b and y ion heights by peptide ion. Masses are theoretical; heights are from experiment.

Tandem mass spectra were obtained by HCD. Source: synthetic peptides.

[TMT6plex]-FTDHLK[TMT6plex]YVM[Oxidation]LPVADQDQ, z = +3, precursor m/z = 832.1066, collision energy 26
	(147.08; 42) "y_1"
	(262.10; 65) "y_2"
	(365.69; 4) "b_4(2+)"
	(390.16; 19) "y_3"
	(505.19; 19) "y_4"
	(576.23; 27) "y_5"
	(593.31; 19) "b_3"
	(600.86; 23) "b_6(2+)"
	(682.39; 19) "b_7(2+)"
	(730.37; 4) "b_4"
	(731.93; 46) "b_8(2+)"
	(772.35; 58) "y_7"
	(805.44; 69) "b_9(2+)"
	(861.99; 100) "b_10(2+)"
	(885.43; 8) "y_8"
	(910.51; 8) "b_11(2+)"
	(960.05; 46) "b_12(2+)"
	(995.57; 27) "b_13(2+)"
	(1053.08; 23) "b_14(2+)"
	(1117.11; 12) "b_15(2+)"

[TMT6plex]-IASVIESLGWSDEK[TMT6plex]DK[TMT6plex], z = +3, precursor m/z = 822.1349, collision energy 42
	(343.25; 78) "b_1"
	(376.28; 100) "y_1"
	(414.29; 57) "b_2"
	(424.78; 13) "y_3(2+)"
	(489.31; 41) "y_4(2+)"
	(491.30; 19) "y_2"
	(501.32; 85) "b_3"
	(546.82; 6) "y_5(2+)"
	(590.33; 9) "y_6(2+)"
	(600.39; 75) "b_4"
	(683.37; 7) "y_7(2+)"
	(711.89; 10) "y_8(2+)"
	(713.48; 38) "b_5"
	(768.43; 4) "y_9(2+)"
	(811.94; 7) "y_10(2+)"
	(842.52; 29) "b_6"
	(848.56; 8) "y_3"
	(876.46; 4) "y_11(2+)"
	(929.55; 21) "b_7"
	(933.01; 3) "y_12(2+)"
	(977.60; 9) "y_4"
	(1026.06; 3) "y_14(2+)"
	(1042.63; 4) "b_8"
	(1092.63; 5) "y_5"
	(1099.66; 7) "b_9"
	(1179.66; 8) "y_6"
	(1365.74; 3) "y_7"
	(1422.76; 6) "y_8"
	(1487.79; 3) "b_12"

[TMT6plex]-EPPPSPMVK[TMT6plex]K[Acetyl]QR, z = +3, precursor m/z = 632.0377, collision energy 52
	(175.12; 36) "y_1"
	(303.18; 7) "y_2"
	(359.21; 100) "b_1"
	(415.77; 2) "y_4(2+)"
	(456.27; 82) "b_2"
	(473.28; 7) "y_3"
	(553.32; 3) "b_3"
	(579.35; 11) "y_7(2+)"
	(622.87; 6) "y_8(2+)"
	(671.40; 11) "y_9(2+)"
	(719.92; 3) "y_10(2+)"
	(737.40; 3) "b_5"
	(830.54; 3) "y_4"
	(929.61; 2) "y_5"
	(1060.65; 3) "y_6"
	(1157.70; 7) "y_7"
	(1244.73; 3) "y_8"
	(1341.79; 7) "y_9"
	(1438.84; 3) "y_10"

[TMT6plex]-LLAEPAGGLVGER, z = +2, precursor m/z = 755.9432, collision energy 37
	(175.12; 47) "y_1"
	(304.16; 2) "y_2"
	(343.25; 91) "b_1"
	(361.18; 8) "y_3"
	(428.24; 2) "y_9(2+)"
	(456.34; 59) "b_2"
	(460.25; 6) "y_4"
	(527.38; 48) "b_3"
	(573.34; 3) "y_5"
	(630.36; 4) "y_6"
	(656.42; 69) "b_4"
	(687.38; 9) "y_7"
	(753.47; 3) "b_5"
	(758.42; 5) "y_8"
	(824.51; 5) "b_6"
	(855.47; 100) "y_9"
	(881.53; 4) "b_7"
	(938.55; 25) "b_8"
	(984.51; 16) "y_10"
	(1051.63; 12) "b_9"
	(1055.55; 32) "y_11"
	(1150.70; 4) "b_10"
	(1168.63; 37) "y_12"
	(1207.72; 1) "b_11"
	(1336.77; 6) "b_12"

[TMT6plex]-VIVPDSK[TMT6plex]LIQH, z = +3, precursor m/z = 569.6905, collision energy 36
	(156.08; 99) "y_1"
	(284.14; 11) "y_2"
	(329.24; 29) "b_1"
	(397.22; 4) "y_3"
	(442.32; 46) "b_2"
	(477.80; 6) "y_6(2+)"
	(510.30; 1) "y_4"
	(541.39; 59) "b_3"
	(583.84; 5) "y_8(2+)"
	(599.38; 92) "b_7(2+)"
	(655.93; 100) "b_8(2+)"
	(712.47; 55) "b_9(2+)"
	(753.47; 16) "b_5"
	(776.50; 32) "b_10(2+)"
	(840.50; 1) "b_6"
	(954.59; 2) "y_6"
	(1166.67; 3) "y_8"

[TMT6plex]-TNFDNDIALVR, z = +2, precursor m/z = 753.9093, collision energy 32
	(175.12; 65) "y_1"
	(274.19; 9) "y_2"
	(331.22; 22) "b_1"
	(387.27; 4) "y_3"
	(445.26; 13) "b_2"
	(458.31; 9) "y_4"
	(571.39; 100) "y_5"
	(592.33; 9) "b_3"
	(707.36; 48) "b_4"
	(800.46; 48) "y_7"
	(821.40; 4) "b_5"
	(915.49; 9) "y_8"
	(936.43; 83) "b_6"
	(1049.51; 13) "b_7"
	(1062.56; 9) "y_9"
	(1120.55; 26) "b_8"
	(1176.60; 13) "y_10"
	(1233.63; 13) "b_9"
	(1332.70; 13) "b_10"

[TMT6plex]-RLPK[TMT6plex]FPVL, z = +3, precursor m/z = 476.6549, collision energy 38
	(132.10; 68) "y_1"
	(193.64; 75) "b_1(2+)"
	(231.17; 39) "y_2"
	(250.18; 14) "b_2(2+)"
	(298.71; 11) "b_3(2+)"
	(328.22; 96) "y_3"
	(386.27; 64) "b_1"
	(465.30; 11) "y_6(2+)"
	(475.29; 39) "y_4"
	(499.36; 21) "b_2"
	(521.85; 29) "y_7(2+)"
	(550.87; 100) "b_5(2+)"
	(596.41; 18) "b_3"
	(599.40; 36) "b_6(2+)"
	(648.93; 29) "b_7(2+)"
	(929.60; 25) "y_6"

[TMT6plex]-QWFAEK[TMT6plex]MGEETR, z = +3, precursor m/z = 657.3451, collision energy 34
	(120.08; 8) "F immonium"
	(175.12; 41) "y_1"
	(276.17; 100) "y_2"
	(358.23; 41) "b_1"
	(405.21; 17) "y_3"
	(540.29; 17) "y_7(2+)"
	(544.31; 17) "b_2"
	(591.27; 6) "y_5"
	(604.81; 5) "y_8(2+)"
	(624.86; 26) "b_6(2+)"
	(640.33; 10) "y_9(2+)"
	(690.38; 14) "b_7(2+)"
	(691.38; 18) "b_3"
	(713.86; 18) "y_10(2+)"
	(718.89; 7) "b_8(2+)"
	(722.31; 7) "y_6"
	(762.41; 9) "b_4"
	(783.41; 34) "b_9(2+)"
	(806.90; 34) "y_11(2+)"
	(847.93; 62) "b_10(2+)"
	(891.46; 10) "b_5"
	(898.46; 27) "b_11(2+)"

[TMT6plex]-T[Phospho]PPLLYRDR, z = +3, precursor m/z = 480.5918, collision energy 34
	(175.12; 51) "y_1"
	(290.15; 26) "y_2"
	(305.16; 3) "y_4(2+)"
	(361.70; 3) "y_5(2+)"
	(411.18; 36) "b_1"
	(418.24; 2) "y_6(2+)"
	(466.77; 22) "y_7(2+)"
	(508.24; 5) "b_2"
	(515.30; 100) "y_8(2+)"
	(575.81; 2) "b_7(2+)"
	(609.31; 3) "y_4"
	(633.33; 4) "b_8(2+)"
	(718.37; 4) "b_4"
	(722.39; 2) "y_5"
	(932.53; 3) "y_7"

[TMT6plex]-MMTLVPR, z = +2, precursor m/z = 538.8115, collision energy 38
	(175.12; 46) "y_1"
	(272.17; 54) "y_2"
	(293.19; 1) "y_5(2+)"
	(361.21; 32) "b_1"
	(371.24; 9) "y_3"
	(484.32; 8) "y_4"
	(492.25; 24) "b_2"
	(585.37; 15) "y_5"
	(593.30; 81) "b_3"
	(706.38; 100) "b_4"
	(716.41; 29) "y_6"
	(805.45; 43) "b_5"

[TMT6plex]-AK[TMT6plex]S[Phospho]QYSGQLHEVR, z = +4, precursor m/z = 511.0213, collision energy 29
	(175.12; 37) "y_1"
	(270.65; 62) "y_4(2+)"
	(274.19; 32) "y_2"
	(327.19; 21) "y_5(2+)"
	(329.74; 12) "b_2(2+)"
	(403.23; 54) "y_3"
	(419.73; 9) "y_7(2+)"
	(477.26; 18) "b_4(2+)"
	(540.29; 100) "y_4"
	(546.95; 12) "b_10(3+)"
	(558.80; 31) "b_5(2+)"
	(589.97; 14) "b_11(3+)"
	(630.82; 13) "b_7(2+)"
	(653.37; 35) "y_5"
	(694.85; 45) "b_8(2+)"
	(751.39; 18) "b_9(2+)"
	(838.45; 6) "y_7"
	(925.48; 6) "y_8"

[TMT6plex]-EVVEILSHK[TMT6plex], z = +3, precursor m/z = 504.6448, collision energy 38
	(257.17; 61) "y_2(2+)"
	(300.69; 38) "y_3(2+)"
	(357.23; 12) "y_4(2+)"
	(359.21; 10) "b_1"
	(376.28; 70) "y_1"
	(413.77; 4) "y_5(2+)"
	(458.28; 24) "b_2"
	(513.33; 41) "y_2"
	(557.35; 31) "b_3"
	(600.37; 59) "y_3"
	(686.39; 100) "b_4"
	(713.45; 14) "y_4"
	(799.48; 38) "b_5"
	(826.53; 2) "y_5"
	(912.56; 7) "b_6"
	(999.59; 4) "b_7"

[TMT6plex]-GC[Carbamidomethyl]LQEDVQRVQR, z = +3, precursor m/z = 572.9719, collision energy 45
	(175.12; 71) "y_1"
	(279.68; 2) "y_4(2+)"
	(287.19; 16) "b_1"
	(303.18; 13) "y_2"
	(343.71; 3) "y_5(2+)"
	(393.24; 41) "y_6(2+)"
	(402.25; 22) "y_3"
	(447.22; 100) "b_2"
	(450.75; 7) "y_7(2+)"
	(515.28; 3) "y_8(2+)"
	(560.31; 39) "b_3"
	(579.30; 3) "y_9(2+)"
	(635.85; 2) "y_10(2+)"
	(658.33; 3) "b_9(2+)"
	(688.36; 21) "b_4"
	(715.86; 2) "y_11(2+)"
	(771.90; 2) "b_11(2+)"
	(785.47; 3) "y_6"
	(817.41; 6) "b_5"
	(932.43; 25) "b_6"
	(1029.54; 1) "y_8"
	(1031.50; 2) "b_7"
	(1159.56; 3) "b_8"